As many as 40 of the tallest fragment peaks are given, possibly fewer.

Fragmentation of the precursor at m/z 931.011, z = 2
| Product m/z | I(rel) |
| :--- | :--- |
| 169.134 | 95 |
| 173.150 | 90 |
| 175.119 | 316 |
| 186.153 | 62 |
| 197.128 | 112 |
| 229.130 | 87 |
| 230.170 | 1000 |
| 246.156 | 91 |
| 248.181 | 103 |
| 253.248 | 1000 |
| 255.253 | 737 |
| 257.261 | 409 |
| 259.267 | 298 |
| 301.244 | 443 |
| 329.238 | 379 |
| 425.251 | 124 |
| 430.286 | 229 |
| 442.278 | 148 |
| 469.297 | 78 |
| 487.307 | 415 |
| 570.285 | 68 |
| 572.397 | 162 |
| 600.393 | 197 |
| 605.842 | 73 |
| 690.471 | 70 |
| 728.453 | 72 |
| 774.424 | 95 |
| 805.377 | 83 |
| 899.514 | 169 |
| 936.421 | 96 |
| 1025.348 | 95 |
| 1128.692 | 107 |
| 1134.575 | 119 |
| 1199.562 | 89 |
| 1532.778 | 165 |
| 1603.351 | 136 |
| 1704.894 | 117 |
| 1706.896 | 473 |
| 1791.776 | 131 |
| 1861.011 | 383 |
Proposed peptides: {"[TMT6plex]-VTGIQGNTSAGGFPVAR": "99%"}
Chemical formula: C78[13C]4H134N23[15N]O25
Calculated mass: 1860.0057 Da
Bonds covered: 10 of 16
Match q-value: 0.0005
Protein match: Eukaryotic translation initiation factor isoform 4G-1 (KIW84_040287, A0A9D4X4U4)
Residues: 467-483
Order taken from the database: G6-N7, T8-S9, A10-F13, P14-V15
Fragment matches: 175.12 = y1; 229.13 = y2-NH3; 230.17 = tag ion; 246.16 = y2; 301.24 = a1; 329.24 = b1; 425.25 = y4-NH3; 430.29 = b2; 442.28 = y4; 469.30 = b3-H2O; 487.31 = b3; 572.40 = a4; 600.39 = b4; 728.45 = b5; 774.42 = y8; 899.51 = b7; 1532.78 = y16; 1861.01 = p

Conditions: The sample derives from Lathyrus oleraceus subsp. oleraceus. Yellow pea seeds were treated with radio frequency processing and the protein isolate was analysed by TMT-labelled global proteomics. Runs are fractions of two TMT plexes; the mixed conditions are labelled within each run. The sample: material: seed protein isolate. Protein cleavage by trypsin. Tandem mass spectra were obtained on Q Exactive.